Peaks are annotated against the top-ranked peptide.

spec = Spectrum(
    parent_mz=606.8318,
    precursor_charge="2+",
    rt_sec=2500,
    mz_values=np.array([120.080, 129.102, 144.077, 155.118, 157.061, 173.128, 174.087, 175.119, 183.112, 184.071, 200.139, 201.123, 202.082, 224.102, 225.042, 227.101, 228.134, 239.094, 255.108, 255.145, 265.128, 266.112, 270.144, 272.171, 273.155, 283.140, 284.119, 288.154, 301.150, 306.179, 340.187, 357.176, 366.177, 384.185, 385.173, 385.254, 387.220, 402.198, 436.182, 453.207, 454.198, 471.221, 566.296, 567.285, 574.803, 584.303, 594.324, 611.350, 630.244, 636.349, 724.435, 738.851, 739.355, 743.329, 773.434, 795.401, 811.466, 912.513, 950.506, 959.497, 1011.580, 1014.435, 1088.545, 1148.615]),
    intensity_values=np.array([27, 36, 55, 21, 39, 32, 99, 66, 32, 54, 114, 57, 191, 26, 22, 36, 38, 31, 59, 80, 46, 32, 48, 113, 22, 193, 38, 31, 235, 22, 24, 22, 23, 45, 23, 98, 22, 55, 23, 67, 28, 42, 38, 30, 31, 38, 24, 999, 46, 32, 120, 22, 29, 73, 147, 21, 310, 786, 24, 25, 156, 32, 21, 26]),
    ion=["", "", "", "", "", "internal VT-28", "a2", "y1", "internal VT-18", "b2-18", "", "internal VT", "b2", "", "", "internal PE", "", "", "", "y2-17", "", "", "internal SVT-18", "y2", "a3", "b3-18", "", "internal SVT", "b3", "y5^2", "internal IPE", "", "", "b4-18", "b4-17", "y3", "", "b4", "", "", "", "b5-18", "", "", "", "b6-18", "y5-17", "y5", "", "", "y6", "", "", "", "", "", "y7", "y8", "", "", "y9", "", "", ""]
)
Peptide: NSVTSIPEIPR 99%
Modifications: none; Source protein: C-type lectin domain family 14 member A (CLEC14A, Q86T13); Species: Homo sapiens; Observed mass: 1211.649 Da; Residues the ladder does not order: N1-S2, P7-E8

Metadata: The sample was prepared from Homo sapiens. Fragmentation: HCD.